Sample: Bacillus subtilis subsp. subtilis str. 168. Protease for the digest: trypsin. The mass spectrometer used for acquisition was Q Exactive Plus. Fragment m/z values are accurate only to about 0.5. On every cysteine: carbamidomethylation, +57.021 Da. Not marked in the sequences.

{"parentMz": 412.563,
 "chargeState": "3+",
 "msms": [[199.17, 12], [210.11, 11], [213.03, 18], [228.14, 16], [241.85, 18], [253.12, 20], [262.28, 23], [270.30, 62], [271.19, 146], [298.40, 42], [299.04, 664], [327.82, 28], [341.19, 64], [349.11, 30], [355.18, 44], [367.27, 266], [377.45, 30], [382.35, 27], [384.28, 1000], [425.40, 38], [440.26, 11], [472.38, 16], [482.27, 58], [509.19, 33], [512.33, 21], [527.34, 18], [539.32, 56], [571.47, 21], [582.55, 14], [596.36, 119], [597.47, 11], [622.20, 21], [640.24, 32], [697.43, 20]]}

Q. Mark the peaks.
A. 262.28: y2 | 425.40: y3 | 482.27: y4 | 539.32: y5 | 270.30: y5++ | 596.36: y6 | 299.04: y6++ | 355.18: y7++ | 512.33: y10++ | 597.47: y6 13C

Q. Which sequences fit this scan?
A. {"VINLSLGGGYSR": "99%"}

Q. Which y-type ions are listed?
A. y2, y3, y4, y5, y6, y7 and y10.

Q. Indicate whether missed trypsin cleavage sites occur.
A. Zero missed sites.

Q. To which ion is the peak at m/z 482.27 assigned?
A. The m/z 482.27 peak is y4, meaning the last 4 residues (GYSR), charge 1+.